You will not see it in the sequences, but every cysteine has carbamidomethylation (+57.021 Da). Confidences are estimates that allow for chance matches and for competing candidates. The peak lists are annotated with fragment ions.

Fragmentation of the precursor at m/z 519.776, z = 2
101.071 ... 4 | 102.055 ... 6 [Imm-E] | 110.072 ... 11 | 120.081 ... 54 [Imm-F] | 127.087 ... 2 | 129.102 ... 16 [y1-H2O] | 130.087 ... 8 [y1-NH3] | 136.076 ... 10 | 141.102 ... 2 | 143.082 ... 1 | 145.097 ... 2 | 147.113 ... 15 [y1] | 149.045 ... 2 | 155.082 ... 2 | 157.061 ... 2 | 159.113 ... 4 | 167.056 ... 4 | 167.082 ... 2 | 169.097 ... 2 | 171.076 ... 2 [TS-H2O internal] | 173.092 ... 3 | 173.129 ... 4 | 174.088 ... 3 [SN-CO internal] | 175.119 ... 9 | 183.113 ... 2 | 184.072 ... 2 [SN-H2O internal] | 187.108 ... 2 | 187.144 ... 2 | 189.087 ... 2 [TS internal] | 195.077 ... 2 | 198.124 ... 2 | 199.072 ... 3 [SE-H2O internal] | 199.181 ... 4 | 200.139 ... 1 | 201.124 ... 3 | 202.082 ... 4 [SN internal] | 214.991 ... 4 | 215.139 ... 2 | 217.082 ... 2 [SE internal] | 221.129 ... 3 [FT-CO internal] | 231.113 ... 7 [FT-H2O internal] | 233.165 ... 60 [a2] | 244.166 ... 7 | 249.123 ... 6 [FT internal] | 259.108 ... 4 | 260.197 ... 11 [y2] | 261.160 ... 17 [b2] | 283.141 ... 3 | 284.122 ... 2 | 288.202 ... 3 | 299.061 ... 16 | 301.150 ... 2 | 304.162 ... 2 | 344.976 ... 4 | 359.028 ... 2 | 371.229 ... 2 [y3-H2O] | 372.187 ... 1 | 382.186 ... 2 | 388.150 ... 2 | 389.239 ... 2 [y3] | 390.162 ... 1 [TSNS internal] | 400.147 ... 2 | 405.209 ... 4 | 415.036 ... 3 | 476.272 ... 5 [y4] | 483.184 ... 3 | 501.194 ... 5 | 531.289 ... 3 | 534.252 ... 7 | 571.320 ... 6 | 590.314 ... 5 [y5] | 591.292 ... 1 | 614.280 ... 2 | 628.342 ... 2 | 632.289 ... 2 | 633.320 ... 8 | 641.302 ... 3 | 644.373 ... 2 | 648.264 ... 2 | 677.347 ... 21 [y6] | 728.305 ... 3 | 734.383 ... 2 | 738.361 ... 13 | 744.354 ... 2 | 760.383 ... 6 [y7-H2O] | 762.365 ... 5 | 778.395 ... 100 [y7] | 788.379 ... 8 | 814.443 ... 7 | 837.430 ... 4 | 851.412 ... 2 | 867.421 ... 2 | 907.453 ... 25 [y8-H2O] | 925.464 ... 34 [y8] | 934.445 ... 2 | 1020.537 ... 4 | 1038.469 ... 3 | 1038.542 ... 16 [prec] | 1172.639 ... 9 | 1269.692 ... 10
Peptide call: IFTSNSEIK 99%
Modified residues: none
Elemental formula: C46H75N11O16
Calculated mass: 1037.5393 Da
Taxon: Homo sapiens
Stretches of unproven order: none

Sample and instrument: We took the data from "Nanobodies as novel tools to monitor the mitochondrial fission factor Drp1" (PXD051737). Sample source (organism): Homo sapiens. Conditions of this sample: strain: HEK293; material: cell lysate pull-down (bound fraction); extract: nanotrap immunoprecipitation. Peptides were generated by digestion with trypsin. The peptides were measured on Q Exactive HF. The software merged each recognised isotope cluster into one peak at charge 1.